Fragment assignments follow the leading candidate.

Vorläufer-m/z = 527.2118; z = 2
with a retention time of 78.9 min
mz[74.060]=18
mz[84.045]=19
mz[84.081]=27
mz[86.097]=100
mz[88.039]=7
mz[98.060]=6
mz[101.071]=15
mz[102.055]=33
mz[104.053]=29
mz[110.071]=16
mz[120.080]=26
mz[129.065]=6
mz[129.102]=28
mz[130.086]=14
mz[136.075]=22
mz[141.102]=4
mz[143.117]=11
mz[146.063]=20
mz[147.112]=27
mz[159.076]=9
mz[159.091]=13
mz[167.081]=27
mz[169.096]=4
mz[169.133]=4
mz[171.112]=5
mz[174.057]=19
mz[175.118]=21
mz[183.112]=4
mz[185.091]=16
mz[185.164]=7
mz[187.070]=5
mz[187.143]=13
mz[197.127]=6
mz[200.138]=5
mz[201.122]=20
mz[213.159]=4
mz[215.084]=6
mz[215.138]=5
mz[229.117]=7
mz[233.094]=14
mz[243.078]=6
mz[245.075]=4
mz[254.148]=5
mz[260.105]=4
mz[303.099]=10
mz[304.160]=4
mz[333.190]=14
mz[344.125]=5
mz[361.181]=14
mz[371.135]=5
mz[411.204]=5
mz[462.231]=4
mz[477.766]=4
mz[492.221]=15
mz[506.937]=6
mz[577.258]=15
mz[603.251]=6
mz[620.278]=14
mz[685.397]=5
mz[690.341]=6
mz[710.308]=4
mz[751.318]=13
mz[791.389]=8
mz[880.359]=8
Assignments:
mz,ion
175.12,y1
304.16,y2
361.18,y3
492.22,y4
620.28,y5
751.32,y6
880.36,y7
174.06,b1
303.10,b2
603.25,y5-NH3
146.06,a1
84.05,imm. E-H2O
101.07,imm. Q
102.06,imm. E
104.05,imm. M
Top candidate: (ac)-MEMQMGER (almost certain)
Mods: acetylation on the N-terminus | Chemical formula: C40H68N12O15S3 | Calculated monoisotopic mass: 1052.4089 Da | Share of listed intensity explained: 29% | Bonds covered: 7 of 7 | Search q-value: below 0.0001 | Source protein: Junction plakoglobin a (JUP, A0A671TTF4) | Position in protein: 1-8 | Protein's organism: Sparus aurata

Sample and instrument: The sample was taken from Sparus aurata. Conditions of this sample: material: skin mucus; treatment: hypoxia. Enzymatic digestion was performed using trypsin. Instrument | Q Exactive.